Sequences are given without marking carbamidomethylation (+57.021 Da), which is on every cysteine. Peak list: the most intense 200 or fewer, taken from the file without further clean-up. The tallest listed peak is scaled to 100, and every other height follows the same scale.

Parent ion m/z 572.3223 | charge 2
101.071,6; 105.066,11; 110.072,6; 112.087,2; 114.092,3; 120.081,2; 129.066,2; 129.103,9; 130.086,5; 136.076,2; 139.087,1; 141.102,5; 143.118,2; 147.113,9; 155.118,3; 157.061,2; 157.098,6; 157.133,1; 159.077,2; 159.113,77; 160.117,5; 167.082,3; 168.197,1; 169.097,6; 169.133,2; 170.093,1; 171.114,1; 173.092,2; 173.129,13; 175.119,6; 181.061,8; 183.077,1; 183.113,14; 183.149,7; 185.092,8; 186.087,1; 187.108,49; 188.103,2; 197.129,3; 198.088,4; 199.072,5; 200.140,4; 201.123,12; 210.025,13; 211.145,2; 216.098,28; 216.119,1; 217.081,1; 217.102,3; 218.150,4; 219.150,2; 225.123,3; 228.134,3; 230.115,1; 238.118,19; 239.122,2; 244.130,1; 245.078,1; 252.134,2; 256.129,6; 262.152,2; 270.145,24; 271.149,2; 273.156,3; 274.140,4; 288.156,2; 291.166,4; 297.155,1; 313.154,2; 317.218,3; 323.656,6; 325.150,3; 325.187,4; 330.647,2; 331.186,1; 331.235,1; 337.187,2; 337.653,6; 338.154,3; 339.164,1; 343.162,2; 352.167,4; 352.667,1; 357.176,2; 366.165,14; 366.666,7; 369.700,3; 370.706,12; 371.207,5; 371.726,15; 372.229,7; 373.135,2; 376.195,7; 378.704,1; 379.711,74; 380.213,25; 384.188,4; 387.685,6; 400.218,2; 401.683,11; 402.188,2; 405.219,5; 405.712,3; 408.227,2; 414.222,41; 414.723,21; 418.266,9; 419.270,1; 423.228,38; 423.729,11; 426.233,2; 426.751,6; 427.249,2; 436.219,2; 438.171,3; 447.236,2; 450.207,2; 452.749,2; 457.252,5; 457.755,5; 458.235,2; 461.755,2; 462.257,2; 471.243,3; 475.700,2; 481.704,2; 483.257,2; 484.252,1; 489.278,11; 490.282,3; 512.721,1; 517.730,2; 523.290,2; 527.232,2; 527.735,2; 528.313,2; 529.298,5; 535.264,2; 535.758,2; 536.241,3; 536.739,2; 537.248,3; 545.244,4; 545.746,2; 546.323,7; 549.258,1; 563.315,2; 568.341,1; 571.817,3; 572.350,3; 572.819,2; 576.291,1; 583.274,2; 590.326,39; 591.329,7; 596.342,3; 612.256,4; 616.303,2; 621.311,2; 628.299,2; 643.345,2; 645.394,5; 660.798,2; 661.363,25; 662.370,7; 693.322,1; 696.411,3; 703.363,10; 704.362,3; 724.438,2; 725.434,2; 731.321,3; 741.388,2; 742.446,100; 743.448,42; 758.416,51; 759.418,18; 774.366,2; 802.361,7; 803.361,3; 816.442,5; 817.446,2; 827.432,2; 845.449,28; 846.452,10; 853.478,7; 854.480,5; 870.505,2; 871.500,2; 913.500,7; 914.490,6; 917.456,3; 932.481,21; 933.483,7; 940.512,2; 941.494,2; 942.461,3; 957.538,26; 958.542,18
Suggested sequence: SVSQPVQTGLK - 99%
Share of listed intensity explained: 32%; Bonds covered: 8 of 10; Protein: ATP synthase subunit alpha 1 (atpA1, Q2STE7); Position in protein: 141-151; Organism: Burkholderia thailandensis; Observed mass: 1142.630 Da; Order taken from the database: S1-V2, G9-L10
Fragment matches:
y1 +K	147.11
y3 +GL	317.22
y4 +T	418.27
y5 +Q	546.32
y6 +V	645.39
y7 +P	742.45
y7^2	371.73
y8 +Q	870.51
y9 +S	957.54
b2 +SV	187.11
b3 +S	274.14
b8	827.43
y1-H2O	129.10
y1-NH3	130.09
y5-H2O	528.31
y5-NH3	529.30
y7-H2O	724.44
y8-NH3	853.48
y8-H2O^2	426.75
y9-NH3	940.51
b2-H2O	169.10
b3-H2O	256.13
b4-H2O	384.19
a2	159.11
prec-H2O^2	563.32
int. QPV	325.19
int. QTGL	400.22
int. PVQT	426.23
int. PVQTG	483.26
int. PVQTGL	596.34
immonium Q	101.07
a2 M+1	160.12
y7^2 M+1	372.23
y4 M+1	419.27
y8-H2O^2 M+1	427.25
y7 M+1	743.45
y8-NH3 M+1	854.48
y9 M+1	958.54

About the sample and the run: Species in the dataset: Homo sapiens and Burkholderia thailandensis. The study applies BONCAT labelling (azidonorleucine incorporated through an engineered methionyl-tRNA synthetase, then biotin click chemistry and streptavidin enrichment) to Burkholderia thailandensis. It profiles the bacterial proteome during infection of A549 human lung epithelial cells and compares it with bacterial monoculture in LB. Input lysates and enriched eluates were analysed, with three biological replicates per condition for the quantitative comparison. The sample: extract: total lysate (input); fraction: gel band 10. Digestion of the proteins employed trypsin. The instrument in this experiment was Q Exactive.